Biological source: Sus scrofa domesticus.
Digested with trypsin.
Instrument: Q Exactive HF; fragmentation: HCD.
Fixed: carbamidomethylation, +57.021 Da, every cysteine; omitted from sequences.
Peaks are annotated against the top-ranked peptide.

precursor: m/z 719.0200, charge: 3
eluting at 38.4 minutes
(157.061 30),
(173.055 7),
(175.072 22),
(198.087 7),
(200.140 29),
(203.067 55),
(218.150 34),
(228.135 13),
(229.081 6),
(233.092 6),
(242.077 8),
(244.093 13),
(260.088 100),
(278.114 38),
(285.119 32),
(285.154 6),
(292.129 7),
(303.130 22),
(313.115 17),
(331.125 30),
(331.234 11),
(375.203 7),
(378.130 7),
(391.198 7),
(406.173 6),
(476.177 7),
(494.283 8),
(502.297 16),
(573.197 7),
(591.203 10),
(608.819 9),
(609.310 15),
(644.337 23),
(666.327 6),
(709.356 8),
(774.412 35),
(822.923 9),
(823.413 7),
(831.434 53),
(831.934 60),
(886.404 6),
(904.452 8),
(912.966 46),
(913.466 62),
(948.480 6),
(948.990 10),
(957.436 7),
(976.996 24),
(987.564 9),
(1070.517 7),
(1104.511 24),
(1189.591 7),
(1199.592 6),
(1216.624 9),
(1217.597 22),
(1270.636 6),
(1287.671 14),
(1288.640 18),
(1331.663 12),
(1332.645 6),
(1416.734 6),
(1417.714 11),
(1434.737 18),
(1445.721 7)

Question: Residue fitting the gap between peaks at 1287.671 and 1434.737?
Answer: The interval measures 147.066 and matches phenylalanine (F), residue mass 147.068.

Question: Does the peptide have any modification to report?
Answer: No modification to report.

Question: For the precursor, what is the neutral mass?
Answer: 2154.038 Da, calculated as (m/z − 1.00728) × 3.

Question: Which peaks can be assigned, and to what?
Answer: 173.055 (internal-DG); 175.072 (a2); 200.140 (y2-H2O); 203.067 (b2); 218.150 (y2); 228.135 (internal-NI); 242.077 (b3-H2O); 244.093 (internal-DGA); 260.088 (b3); 278.114 (internal-YN); 285.154 (internal-LGN); 292.129 (internal-GAY); 303.130 (a4); 313.115 (b4-H2O); 331.125 (b4); 331.234 (y3); 375.203 (internal-NIF); 391.198 (internal-YNI); 406.173 (internal-GAYN); 476.177 (b5-H2O); 494.283 (y9^2); 502.297 (y5); 591.203 (b6-NH3); 608.819 (y11^2); 644.337 (y12^2); 709.356 (y13-NH3^2); 774.412 (y14^2); 822.923 (y15-NH3^2); 831.434 (y15^2); 831.934 (y15^2+i); 904.452 (y16-NH3^2); 912.966 (y16^2); 913.466 (y16^2+i); 948.480 (y17^2); 948.990 (y17^2+i); 976.996 (y18^2); 987.564 (y9); 1199.592 (y11-NH3); 1216.624 (y11); 1270.636 (y12-NH3); 1287.671 (y12); 1416.734 (y13-H2O); 1417.714 (y13-NH3); 1434.737 (y13)

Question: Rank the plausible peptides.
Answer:
- SDGAYNIFANDRESLGNLAK: very high

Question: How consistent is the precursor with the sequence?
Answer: Calculation gives m/z 719.0187, hence an error of +1.9 ppm.